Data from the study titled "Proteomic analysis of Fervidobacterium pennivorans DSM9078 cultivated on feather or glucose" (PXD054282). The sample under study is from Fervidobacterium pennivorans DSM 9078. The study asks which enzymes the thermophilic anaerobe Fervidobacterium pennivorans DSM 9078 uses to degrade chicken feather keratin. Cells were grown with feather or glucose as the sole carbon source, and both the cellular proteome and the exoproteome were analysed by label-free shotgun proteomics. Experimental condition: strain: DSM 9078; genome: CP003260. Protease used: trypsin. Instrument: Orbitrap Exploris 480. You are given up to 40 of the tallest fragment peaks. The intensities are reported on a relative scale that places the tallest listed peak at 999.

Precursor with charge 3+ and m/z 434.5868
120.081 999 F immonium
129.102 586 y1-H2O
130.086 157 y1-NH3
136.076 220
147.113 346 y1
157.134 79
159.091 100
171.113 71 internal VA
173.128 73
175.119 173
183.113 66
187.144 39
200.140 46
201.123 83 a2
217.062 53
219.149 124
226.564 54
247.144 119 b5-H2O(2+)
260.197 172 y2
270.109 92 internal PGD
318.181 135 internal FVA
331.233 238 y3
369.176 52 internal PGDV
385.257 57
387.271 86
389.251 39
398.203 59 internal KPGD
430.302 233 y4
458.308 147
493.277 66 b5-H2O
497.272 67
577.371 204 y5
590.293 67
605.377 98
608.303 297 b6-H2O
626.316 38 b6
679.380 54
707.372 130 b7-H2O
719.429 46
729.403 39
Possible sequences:
1. EVKPGDVFVAIK | firm
PTMs: none
Error: -0.4 ppm
From protein: UDP-N-acetylmuramoyl-tripeptide--D-alanyl-D-alanine ligase (Ferpe_0510, H9UAV5)
Location: 22-33
Organism: Fervidobacterium pennivorans